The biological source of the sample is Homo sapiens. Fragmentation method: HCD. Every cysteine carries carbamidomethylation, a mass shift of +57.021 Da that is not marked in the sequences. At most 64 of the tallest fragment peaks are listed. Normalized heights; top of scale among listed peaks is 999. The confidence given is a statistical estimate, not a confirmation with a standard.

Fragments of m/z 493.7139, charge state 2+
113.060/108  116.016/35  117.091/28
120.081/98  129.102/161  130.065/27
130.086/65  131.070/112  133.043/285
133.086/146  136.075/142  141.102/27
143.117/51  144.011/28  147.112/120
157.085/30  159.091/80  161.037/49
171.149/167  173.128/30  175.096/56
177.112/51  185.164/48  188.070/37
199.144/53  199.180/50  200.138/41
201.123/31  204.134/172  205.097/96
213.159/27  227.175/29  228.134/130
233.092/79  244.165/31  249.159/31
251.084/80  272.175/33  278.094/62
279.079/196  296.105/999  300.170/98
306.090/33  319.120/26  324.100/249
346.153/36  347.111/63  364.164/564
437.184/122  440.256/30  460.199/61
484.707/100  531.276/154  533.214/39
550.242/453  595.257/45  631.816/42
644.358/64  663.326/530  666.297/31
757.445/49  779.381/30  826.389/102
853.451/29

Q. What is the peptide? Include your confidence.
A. CYLWCGK
Probability correct: 0.99
Other contenders: -

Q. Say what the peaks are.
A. 147.112 = y1 +K, 204.134 = y2 +G, 364.164 = y3 +C, 550.242 = y4 +W, 663.326 = y5 +L, 826.389 = y6 +Y, 324.100 = b2 +CY, 437.184 = b3 +L, 129.102 = y1-H2O, 130.086 = y1-NH3, 346.153 = y3-H2O, 533.214 = y4-NH3, 306.090 = b2-H2O, 133.043 = a1, 296.105 = a2, 484.707 = parent-H2O++, 272.175 = LW-CO internal, 300.170 = LW internal, 460.199 = LWC internal, 136.075 = immonium Y, 159.091 = immonium W